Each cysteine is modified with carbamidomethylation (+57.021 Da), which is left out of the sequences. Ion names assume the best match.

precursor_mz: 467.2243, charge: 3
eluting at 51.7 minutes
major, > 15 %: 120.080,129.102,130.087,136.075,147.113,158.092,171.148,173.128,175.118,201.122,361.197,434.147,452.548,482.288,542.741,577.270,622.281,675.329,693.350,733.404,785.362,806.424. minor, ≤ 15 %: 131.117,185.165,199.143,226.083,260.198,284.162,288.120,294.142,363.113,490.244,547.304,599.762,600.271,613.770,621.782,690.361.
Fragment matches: 175.118 y1 +R; 361.197 y2 +W; 490.244 y3 +E; 577.270 y4 +S; 600.271 y10++; 201.122 b2 +TV; 158.092 y1-NH3; 173.128 a2; 136.075 Y immonium
Sequences that fit:
- TVMYTAVGSEWR, highly likely, 90%
Calculated monoisotopic mass: 1398.6602 Da; Share of listed intensity explained: 34%; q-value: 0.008; From protein: Mitochondrial chaperone BCS1 (Bcs1l, A6JVV4); Measured neutral mass: 1398.651 Da

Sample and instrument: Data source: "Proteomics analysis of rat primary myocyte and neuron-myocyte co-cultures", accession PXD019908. Source organism: Rattus norvegicus. The proteins were cleaved with trypsin. Spectra were acquired on Q Exactive.